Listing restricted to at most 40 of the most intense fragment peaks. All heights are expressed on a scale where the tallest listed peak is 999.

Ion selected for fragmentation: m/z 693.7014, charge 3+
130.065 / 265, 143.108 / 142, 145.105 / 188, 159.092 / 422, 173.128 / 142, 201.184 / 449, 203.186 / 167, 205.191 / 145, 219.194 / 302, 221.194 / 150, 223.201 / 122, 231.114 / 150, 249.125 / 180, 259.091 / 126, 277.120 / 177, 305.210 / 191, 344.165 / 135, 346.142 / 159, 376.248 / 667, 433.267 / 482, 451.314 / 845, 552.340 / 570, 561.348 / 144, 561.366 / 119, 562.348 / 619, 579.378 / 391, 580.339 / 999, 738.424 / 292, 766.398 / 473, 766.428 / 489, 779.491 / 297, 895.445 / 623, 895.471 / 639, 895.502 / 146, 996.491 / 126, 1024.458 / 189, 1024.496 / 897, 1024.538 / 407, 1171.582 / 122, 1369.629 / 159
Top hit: [iTRAQ8plex]-AGFWEEFESLQK[iTRAQ8plex]
Certainty: confident, 99%
Mods: an iTRAQ 8-plex tag on the N-terminus and an iTRAQ 8-plex tag on K12
Molecular formula: C83[13C]14H143N21[15N]2O27
Calculated mass: 2078.0934 Da
Mass error: -5.3 ppm
Bond coverage: 10 of 11
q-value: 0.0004
Protein: Tyrosine-protein phosphatase non-receptor type (PTPN6, A0ABI7YN24)
Species: Felis catus
Order not fixed by the main ion series: S9-L10
Peak identities: 159.092 (imm(W)); 249.125 (int. EF-CO); 259.091 (int. EE); 277.120 (int. EF); 305.210 (whole tag); 376.248 (b(1)); 433.267 (b(2)); 451.314 (y(1)); 552.340 (a(3)); 561.366 (y(2)-H2O); 562.348 (y(2)-NH3); 579.378 (y(2)); 580.339 (b(3)); 738.424 (a(4)); 766.428 (b(4)); 779.491 (y(4)); 895.471 (b(5)); 1024.496 (b(6)); 1171.582 (b(7)); 1369.629 (b(9)-H2O)

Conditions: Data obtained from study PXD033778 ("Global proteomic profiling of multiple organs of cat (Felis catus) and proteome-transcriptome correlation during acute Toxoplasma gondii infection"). Organism of origin: Felis catus. Recorded for this sample: time: 7 days post-infection. Protein digestion was performed with trypsin. Acquisition instrument: TripleTOF 5600.